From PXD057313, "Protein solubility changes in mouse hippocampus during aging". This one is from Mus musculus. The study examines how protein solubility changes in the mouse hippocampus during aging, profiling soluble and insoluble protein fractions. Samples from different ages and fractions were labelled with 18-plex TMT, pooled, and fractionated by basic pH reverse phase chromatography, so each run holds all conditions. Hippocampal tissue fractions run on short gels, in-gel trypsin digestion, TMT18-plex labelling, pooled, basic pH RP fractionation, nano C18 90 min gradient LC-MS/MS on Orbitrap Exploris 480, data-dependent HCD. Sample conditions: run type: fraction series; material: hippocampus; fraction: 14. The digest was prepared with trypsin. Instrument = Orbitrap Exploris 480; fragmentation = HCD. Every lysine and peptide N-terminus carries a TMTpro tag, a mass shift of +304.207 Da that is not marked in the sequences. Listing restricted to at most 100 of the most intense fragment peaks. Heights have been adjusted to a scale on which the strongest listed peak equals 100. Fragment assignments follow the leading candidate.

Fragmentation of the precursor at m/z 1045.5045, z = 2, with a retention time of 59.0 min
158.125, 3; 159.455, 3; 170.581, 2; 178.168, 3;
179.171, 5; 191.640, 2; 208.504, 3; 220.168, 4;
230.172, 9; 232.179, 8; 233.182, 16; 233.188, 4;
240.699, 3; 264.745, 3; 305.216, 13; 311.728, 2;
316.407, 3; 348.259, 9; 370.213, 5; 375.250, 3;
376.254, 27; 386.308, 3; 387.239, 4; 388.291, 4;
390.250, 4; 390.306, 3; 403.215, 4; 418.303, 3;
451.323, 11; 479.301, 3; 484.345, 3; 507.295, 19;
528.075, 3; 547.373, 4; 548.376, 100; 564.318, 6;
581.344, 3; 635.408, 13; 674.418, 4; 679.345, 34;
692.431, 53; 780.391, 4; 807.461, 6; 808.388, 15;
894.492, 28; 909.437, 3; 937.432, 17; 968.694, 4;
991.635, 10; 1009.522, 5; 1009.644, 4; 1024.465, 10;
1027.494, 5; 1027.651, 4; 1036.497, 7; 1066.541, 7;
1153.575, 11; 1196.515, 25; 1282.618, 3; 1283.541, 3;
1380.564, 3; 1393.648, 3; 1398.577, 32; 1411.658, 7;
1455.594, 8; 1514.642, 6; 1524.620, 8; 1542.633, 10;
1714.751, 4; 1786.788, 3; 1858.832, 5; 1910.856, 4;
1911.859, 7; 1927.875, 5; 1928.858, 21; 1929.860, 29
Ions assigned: 305.216: intact tag, 348.259: a1, 376.254: b1, 451.323: y1, 479.301: a2, 507.295: b2, 548.376: y2, 564.318: b3, 635.408: y3, 674.418: y4-H2O, 679.345: b4, 692.431: y4, 780.391: a5, 807.461: y5, 808.388: b5, 894.492: y6, 909.437: a6, 937.432: b6, 1009.522: y7, 1024.465: b7, 1036.497: precursor-H2O 2+, 1066.541: y8, 1153.575: y9, 1196.515: b9, 1282.618: y10, 1283.541: b10, 1380.564: b11-H2O, 1393.648: y11-H2O, 1398.577: b11, 1411.658: y11, 1455.594: b12, 1514.642: a13, 1524.620: b13-H2O, 1542.633: b13, 1714.751: y14
Assignment: AMGDEESGDSDGSPK
Confidence: confident
Not ruled out: none
Error: +8.5 ppm
Explained intensity: 71%
Backbone bonds with an ion: 14 of 14
From protein: Disks large-associated protein 3 (Dlgap3, Q6PFD5)
Location: 398-412
Observed mass: 2088.994 Da
Order taken from the database: none